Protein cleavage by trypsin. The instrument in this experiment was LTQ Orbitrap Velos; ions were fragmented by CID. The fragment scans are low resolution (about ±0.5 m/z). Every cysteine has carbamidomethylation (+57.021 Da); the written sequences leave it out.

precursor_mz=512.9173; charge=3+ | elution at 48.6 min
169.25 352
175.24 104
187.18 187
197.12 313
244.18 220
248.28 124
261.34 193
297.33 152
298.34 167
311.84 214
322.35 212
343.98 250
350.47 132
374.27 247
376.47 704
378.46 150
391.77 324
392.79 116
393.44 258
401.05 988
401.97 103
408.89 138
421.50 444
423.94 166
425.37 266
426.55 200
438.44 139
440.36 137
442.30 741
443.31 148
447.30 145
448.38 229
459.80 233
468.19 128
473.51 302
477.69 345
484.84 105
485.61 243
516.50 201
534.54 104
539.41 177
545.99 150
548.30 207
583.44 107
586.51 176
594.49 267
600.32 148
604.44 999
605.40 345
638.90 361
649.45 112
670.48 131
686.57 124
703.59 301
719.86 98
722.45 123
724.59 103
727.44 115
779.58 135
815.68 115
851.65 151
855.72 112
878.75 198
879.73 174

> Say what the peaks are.
447.30  y3
594.49  y4
722.45  y5
548.30  y8^2
442.30  b3
343.98  b5^2
545.99  b8^2
638.90  b9^2
539.41  b4 or y8-18^2
443.31  b3 13C

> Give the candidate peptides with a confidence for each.
RVWPM[+15.9949]EQFWNK
Confidence in the match: good
Runners-up: none close